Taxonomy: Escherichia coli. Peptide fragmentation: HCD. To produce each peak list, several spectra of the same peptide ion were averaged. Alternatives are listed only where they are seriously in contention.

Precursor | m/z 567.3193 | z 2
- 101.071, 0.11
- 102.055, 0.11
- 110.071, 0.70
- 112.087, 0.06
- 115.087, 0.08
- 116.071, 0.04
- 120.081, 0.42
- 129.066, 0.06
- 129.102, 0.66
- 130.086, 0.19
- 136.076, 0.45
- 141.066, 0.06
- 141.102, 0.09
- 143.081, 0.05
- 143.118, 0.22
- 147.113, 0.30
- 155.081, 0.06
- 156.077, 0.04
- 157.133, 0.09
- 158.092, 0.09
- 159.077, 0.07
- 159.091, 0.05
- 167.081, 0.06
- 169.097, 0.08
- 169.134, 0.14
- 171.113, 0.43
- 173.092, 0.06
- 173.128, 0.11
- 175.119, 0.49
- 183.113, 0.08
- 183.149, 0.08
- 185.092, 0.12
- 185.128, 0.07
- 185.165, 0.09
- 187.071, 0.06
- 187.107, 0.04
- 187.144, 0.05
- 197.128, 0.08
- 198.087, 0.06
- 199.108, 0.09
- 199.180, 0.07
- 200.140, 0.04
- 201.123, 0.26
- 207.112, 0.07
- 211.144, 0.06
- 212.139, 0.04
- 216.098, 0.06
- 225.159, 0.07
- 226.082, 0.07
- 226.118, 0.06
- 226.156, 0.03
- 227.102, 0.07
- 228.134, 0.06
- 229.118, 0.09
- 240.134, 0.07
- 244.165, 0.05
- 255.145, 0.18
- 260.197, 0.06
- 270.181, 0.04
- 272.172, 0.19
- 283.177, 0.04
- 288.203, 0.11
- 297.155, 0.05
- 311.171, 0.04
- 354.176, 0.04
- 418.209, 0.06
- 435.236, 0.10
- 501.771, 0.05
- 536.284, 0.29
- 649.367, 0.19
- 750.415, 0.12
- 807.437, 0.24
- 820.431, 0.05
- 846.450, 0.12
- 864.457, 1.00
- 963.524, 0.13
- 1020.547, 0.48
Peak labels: 864.457 -> y8, 175.119 -> y1, 1020.547 -> y10, 136.076 -> immonium Y, 171.113 -> b2, 536.284 -> y4, 807.437 -> y7, 143.118 -> a2, 649.367 -> y5, 272.172 -> y2, 255.145 -> y2-NH3, 963.524 -> y9, 846.450 -> y8-H2O, 750.415 -> y6, 435.236 -> y3, 158.092 -> y1-NH3, 159.077 -> int GT, 112.087 -> immonium R-NH3, 198.087 -> int GGT-H2O, 216.098 -> int GGT, 141.066 -> int GT-H2O, 418.209 -> y3-NH3, 501.771 -> y10-H2O++, 270.181 -> b3
Assignment: IGVGGTITYPR
Assignment confidence: confident, 99%
Other contenders: none close
Mods: none
Chemical formula: C51H84N14O15
Theoretical neutral mass: 1132.6241 Da
Intensity explained: 47%
Bond coverage: 10 of 10
Protein's organism: Escherichia coli